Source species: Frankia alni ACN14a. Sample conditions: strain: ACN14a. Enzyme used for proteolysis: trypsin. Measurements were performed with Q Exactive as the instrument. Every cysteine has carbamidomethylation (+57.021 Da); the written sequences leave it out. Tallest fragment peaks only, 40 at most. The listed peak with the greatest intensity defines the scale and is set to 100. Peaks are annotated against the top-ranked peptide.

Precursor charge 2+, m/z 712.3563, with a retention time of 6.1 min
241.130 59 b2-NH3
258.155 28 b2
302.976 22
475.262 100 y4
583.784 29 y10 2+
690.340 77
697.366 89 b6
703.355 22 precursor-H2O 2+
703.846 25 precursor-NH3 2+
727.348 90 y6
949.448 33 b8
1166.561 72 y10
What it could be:
1. TRPQVDHDAQTR, probability 90%
Mods: none
Chemical formula: C57H94N22O21
Matched intensity: 85%
Bonds covered: 3 of 11
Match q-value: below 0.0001
Observed mass: 1422.698 Da
Residues the ladder does not order: T1-R2, P3-D6, H7-D8, A9-R12